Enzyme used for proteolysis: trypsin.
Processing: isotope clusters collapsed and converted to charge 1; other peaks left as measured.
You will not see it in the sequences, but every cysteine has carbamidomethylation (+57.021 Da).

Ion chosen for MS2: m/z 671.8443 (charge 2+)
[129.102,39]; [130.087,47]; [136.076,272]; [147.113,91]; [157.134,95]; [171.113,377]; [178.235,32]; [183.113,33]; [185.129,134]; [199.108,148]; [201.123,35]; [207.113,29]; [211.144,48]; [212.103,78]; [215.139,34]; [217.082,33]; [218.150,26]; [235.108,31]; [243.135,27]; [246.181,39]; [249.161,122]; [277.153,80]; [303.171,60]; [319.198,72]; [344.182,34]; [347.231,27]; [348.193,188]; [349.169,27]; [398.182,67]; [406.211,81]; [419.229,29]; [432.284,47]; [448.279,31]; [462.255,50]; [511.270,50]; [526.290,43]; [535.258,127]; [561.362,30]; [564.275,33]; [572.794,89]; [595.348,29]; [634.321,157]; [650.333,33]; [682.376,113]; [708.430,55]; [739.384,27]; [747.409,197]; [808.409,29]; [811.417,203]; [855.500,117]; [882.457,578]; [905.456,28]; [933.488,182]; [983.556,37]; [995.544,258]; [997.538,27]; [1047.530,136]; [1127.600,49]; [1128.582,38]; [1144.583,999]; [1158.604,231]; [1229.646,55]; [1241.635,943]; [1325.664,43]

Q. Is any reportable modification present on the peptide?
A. None.

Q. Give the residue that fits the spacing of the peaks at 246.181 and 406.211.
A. It works out to 160.030, which fits cysteine (C) with carbamidomethylation (residue mass 160.031).

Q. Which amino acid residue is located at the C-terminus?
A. Lysine (K).

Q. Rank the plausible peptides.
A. TPPNWLVECVK (high, 99%)

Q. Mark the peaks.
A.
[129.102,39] y1-18; [130.087,47] y1-17; [136.076,272] n/a; [147.113,91] y1; [157.134,95] n/a; [171.113,377] a2; [178.235,32] n/a; [183.113,33] n/a; [185.129,134] n/a; [199.108,148] b2; [201.123,35] n/a; [207.113,29] n/a; [211.144,48] n/a; [212.103,78] internal PN; [215.139,34] n/a; [217.082,33] n/a; [218.150,26] n/a; [235.108,31] n/a; [243.135,27] n/a; [246.181,39] y2; [249.161,122] n/a; [277.153,80] n/a; [303.171,60] n/a; [319.198,72] n/a; [344.182,34] n/a; [347.231,27] n/a; [348.193,188] n/a; [349.169,27] n/a; [398.182,67] internal PNW; [406.211,81] y3; [419.229,29] n/a; [432.284,47] n/a; [448.279,31] n/a; [462.255,50] n/a; [511.270,50] internal PNWL; [526.290,43] n/a; [535.258,127] y4; [561.362,30] n/a; [564.275,33] n/a; [572.794,89] y9^2; [595.348,29] n/a; [634.321,157] y5; [650.333,33] n/a; [682.376,113] n/a; [708.430,55] n/a; [739.384,27] n/a; [747.409,197] y6; [808.409,29] n/a; [811.417,203] n/a; [855.500,117] n/a; [882.457,578] n/a; [905.456,28] n/a; [933.488,182] y7; [983.556,37] n/a; [995.544,258] n/a; [997.538,27] n/a; [1047.530,136] y8; [1127.600,49] n/a; [1128.582,38] n/a; [1144.583,999] y9; [1158.604,231] n/a; [1229.646,55] n/a; [1241.635,943] y10; [1325.664,43] n/a

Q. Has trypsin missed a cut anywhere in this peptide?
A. None present.

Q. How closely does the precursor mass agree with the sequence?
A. Taking 671.8448 as the calculated m/z, the error equals -0.8 ppm.